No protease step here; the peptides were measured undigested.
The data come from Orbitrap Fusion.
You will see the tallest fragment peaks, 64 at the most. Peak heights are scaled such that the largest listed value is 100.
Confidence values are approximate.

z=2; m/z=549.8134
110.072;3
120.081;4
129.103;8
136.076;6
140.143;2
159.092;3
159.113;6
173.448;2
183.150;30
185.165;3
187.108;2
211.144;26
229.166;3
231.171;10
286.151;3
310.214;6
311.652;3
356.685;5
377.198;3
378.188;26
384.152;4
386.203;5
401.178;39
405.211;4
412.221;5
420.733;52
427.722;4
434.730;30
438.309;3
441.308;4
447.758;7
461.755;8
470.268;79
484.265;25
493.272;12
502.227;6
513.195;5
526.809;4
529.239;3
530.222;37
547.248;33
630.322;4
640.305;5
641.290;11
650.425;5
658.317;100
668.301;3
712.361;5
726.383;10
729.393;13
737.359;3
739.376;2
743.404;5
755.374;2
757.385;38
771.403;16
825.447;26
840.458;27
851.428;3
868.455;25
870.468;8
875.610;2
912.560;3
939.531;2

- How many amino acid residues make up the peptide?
  The peptide is 9 residues long.

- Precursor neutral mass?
  It is 1097.612 Da, since (m/z − 1.00728) × 2 gives that value.

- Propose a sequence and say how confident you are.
  1. REDEKPLVL: very strong, 99%

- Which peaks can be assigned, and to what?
  231.171 y2+; 286.151 b2+; 310.214 int(PLV); 378.188 b6++; 384.152 b3-NH3+; 401.178 b3+; 434.730 b7++; 438.309 int(KPLV); 441.308 y4+; 484.265 b8++; 502.227 a4+; 513.195 b4-NH3+; 530.222 b4+; 630.322 a5+; 640.305 b5-H2O+; 641.290 b5-NH3+; 658.317 b5+; 737.359 b6-H2O+; 755.374 b6+; 840.458 a7+; 851.428 b7-NH3+; 868.455 b7+

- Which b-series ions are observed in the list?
  b2, b3, b4, b5, b6, b7 and b8.

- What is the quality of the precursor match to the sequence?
  The error is +3.8 ppm relative to the theoretical m/z of 549.8113.

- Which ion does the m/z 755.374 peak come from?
  The annotation at m/z 755.374 is b6+, which stands for the first 6 residues (REDEKP), charge 1+.